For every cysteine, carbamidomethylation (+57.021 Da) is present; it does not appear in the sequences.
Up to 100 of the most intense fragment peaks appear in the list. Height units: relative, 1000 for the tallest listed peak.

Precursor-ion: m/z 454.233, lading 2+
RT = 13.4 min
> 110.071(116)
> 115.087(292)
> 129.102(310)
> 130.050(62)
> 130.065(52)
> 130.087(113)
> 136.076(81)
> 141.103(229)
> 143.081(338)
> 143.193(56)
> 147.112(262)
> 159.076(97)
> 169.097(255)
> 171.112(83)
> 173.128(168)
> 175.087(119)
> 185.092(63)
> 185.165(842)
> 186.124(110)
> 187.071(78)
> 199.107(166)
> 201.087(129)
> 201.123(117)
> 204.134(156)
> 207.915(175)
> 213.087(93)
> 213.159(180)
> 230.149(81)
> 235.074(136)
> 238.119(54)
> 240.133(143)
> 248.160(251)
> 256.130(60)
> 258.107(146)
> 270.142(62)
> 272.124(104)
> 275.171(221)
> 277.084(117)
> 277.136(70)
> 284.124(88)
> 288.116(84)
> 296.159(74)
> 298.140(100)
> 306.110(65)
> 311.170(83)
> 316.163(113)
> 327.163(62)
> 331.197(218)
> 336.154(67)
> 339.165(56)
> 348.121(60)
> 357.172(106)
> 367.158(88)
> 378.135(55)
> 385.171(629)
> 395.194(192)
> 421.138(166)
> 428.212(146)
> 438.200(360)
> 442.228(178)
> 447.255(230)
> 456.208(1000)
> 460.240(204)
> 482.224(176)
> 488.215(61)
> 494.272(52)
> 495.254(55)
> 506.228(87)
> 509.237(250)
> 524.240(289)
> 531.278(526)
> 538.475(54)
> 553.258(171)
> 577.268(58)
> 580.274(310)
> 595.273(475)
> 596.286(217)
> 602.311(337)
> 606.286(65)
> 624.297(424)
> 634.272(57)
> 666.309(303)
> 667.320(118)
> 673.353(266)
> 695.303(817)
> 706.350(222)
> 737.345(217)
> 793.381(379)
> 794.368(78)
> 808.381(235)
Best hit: VLDAAM[Dioxidation]AGK (prob. 90%)
Monoisotopic mass: 906.4481 Da | Neutral mass: 906.451 Da | Residues whose order the peaks leave open: none
Peak annotations:
m/z 185.165: a2
m/z 695.303: y7
m/z 438.200: y4
m/z 129.102: y1-18
m/z 580.274: y6
m/z 147.112: y1
m/z 509.237: y5
m/z 808.381: y8
m/z 275.171: y3
m/z 213.159: b2
m/z 421.138: int DAAM[Dioxidation]
m/z 204.134: y2
m/z 258.107: int DAA
m/z 130.087: y1-17
m/z 186.124: y2-18
m/z 306.110: int AAM[Dioxidation]

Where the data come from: Cleavage enzyme: trypsin. Instrument: Q Exactive, HCD.